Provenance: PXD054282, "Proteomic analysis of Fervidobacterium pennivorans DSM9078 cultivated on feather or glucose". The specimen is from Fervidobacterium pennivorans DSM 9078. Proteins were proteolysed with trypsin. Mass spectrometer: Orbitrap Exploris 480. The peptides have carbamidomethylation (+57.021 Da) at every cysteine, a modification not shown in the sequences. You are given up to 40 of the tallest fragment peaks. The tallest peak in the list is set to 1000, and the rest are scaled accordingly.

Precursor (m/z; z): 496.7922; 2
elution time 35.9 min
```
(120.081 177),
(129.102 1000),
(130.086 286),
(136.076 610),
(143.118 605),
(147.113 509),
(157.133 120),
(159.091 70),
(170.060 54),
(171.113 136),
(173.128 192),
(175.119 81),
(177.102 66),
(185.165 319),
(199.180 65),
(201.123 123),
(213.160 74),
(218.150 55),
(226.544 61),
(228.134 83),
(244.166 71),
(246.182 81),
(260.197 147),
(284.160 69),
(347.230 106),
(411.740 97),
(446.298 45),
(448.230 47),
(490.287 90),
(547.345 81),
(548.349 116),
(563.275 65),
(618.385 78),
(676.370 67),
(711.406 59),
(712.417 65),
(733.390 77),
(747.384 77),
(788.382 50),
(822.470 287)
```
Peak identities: 147.113 y1; 260.197 y2; 490.287 y4; 618.385 y5; 822.470 y7; 411.740 y7++; 171.113 b2; 228.134 b3; 733.390 b7; 129.102 y1-H2O; 130.086 y1-NH3; 143.118 a2; 120.081 immonium F
What it could be:
  GLGFKTELK, high
PTMs: none
Precursor mass error: -0.4 ppm
Cleavages seen: 6 of 8
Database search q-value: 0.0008
Protein: Monosaccharide ABC transporter substrate-binding protein, CUT2 family (Ferpe_0154, H9U9W4)
Residues: 160-168
Species: Fervidobacterium pennivorans